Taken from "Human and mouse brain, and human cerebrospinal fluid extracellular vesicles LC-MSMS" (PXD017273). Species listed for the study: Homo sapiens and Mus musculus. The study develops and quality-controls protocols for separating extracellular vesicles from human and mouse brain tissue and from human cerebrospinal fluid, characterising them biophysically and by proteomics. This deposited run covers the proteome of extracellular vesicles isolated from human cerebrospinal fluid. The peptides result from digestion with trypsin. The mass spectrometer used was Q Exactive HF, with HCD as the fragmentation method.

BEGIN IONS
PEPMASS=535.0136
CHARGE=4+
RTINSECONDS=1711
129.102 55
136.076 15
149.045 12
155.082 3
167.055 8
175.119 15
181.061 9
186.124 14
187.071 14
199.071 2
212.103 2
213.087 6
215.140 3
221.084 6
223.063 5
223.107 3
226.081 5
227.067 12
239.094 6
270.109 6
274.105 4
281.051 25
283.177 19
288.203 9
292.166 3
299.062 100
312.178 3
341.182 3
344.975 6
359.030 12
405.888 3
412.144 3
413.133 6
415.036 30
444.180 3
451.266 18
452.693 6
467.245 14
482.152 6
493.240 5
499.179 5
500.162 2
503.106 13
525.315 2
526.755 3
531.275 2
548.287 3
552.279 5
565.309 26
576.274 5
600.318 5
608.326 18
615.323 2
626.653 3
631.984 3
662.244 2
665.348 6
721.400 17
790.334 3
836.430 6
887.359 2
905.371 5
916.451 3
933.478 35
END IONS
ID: QDGESYKNPGKPDGVNYIR
Confidence: 99%
Close rivals: none found
Mods: none; Calculated mass: 2136.0236 Da; Explained intensity: 43%; From protein: Junctional adhesion molecule C (JAM3, Q9BX67); Neutral mass: 2136.025 Da; Stretches of unproven order: Q1-D2, G3-K7, P9-K11, G14-V15
Peak labels:
imm(Y)	136.076
y1	175.119
b2-H2O	226.081
b2-NH3	227.067
internal-PDG	270.109
internal-GES	274.105
internal-PGK	283.177
y2	288.203
internal-KPD	341.182
y11 3+	405.888
b4-H2O	412.144
b4-NH3	413.133
y3	451.266
b8-H2O 2+	452.693
y8 2+	467.245
internal-SYKN	493.240
b5-H2O	499.179
b5-NH3	500.162
y4-NH3	548.287
internal-PGKPDG	552.279
y4	565.309
y11 2+	608.326
y17 3+	631.984
b6-H2O	662.244
y12 2+	665.348
y6	721.400
b7-H2O	790.334
y7	836.430
b8-NH3	905.371
y8-NH3	916.451
y8	933.478